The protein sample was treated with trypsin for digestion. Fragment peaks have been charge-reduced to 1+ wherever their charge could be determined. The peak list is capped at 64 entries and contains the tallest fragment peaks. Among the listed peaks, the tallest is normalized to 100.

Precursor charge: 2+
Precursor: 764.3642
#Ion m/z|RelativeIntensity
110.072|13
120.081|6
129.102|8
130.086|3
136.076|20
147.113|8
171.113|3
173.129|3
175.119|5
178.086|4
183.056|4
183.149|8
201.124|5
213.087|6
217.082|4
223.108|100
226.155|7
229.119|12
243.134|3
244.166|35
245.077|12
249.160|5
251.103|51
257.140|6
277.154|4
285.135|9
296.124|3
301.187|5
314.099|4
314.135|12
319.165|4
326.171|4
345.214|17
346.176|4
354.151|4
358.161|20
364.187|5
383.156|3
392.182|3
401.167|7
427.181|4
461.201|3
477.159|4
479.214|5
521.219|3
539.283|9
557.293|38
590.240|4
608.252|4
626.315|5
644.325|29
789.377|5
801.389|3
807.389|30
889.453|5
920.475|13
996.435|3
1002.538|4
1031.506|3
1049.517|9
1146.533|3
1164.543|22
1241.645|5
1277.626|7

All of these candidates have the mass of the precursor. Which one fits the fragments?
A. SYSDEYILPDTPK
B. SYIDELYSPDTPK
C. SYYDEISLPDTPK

B
Matching b and y ions: 6 for A, 14 for B and 6 for C.

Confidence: 0.99
Ion assignments: 223.108 -> a2 | 251.103 -> b2 | 557.293 -> y5 | 244.166 -> y2 | 807.389 -> y7 | 644.325 -> y6 | 1164.543 -> y10 | 136.076 -> imm Y | 358.161 -> int. IDE | 345.214 -> y3 | 920.475 -> y8 | 314.135 -> int. PDT | 245.077 -> int. DE | 229.119 -> int. ID | 539.283 -> y5-H2O | 1049.517 -> y9 | 129.102 -> y1-H2O | 147.113 -> y1 | 226.155 -> y2-H2O | 1277.626 -> y11 | 401.167 -> int. SPDT | 213.087 -> int. PD | 364.187 -> b3 | 201.124 -> int. ID-CO | 249.160 -> int. YI-CO | 789.377 -> y7-H2O | 626.315 -> y6-H2O | 479.214 -> b4 | 608.252 -> b5 | 217.082 -> int. DT | 277.154 -> int. YI | 346.176 -> b3-H2O | 130.086 -> y1-NH3 | 296.124 -> int. PDT-H2O | 1146.533 -> y10-H2O | 392.182 -> int. YID | 461.201 -> b4-H2O | 1031.506 -> y9-H2O | 243.134 -> int. EL